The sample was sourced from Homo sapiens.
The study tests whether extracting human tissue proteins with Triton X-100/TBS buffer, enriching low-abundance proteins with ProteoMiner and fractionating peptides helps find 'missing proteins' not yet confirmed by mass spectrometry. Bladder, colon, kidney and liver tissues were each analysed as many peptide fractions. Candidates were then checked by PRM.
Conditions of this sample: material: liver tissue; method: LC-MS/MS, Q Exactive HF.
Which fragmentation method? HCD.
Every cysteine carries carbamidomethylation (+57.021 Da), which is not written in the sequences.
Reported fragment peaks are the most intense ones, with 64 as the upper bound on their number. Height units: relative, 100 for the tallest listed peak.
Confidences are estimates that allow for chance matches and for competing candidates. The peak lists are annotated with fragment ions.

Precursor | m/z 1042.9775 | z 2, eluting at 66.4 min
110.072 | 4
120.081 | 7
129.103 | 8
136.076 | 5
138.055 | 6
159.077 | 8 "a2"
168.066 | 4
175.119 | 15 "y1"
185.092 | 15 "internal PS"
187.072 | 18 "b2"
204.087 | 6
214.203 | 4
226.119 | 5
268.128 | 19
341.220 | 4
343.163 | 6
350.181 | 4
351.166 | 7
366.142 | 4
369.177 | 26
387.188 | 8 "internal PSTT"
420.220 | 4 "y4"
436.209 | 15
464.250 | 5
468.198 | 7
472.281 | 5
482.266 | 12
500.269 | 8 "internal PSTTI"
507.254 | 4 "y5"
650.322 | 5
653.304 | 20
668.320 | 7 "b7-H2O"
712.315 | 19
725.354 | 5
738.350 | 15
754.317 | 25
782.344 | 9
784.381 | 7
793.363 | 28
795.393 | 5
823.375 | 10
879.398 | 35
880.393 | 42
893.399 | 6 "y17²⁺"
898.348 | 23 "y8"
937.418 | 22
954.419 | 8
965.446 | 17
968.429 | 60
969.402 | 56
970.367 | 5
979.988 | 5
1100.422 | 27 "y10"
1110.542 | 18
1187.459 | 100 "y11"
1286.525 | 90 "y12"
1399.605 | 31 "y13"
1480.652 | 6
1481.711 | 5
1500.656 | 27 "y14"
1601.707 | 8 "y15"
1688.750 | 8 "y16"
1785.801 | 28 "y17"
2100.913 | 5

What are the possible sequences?
* DALPSTTIVSMACCASGSTR [0.99]

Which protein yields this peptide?
Glycogen debranching enzyme (AGL, P35573), residues 639 to 658.

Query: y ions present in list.
y1, y4, y5, y8, y10, y11, y12, y13, y14, y15, y16 and y17.

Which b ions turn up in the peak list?
b2.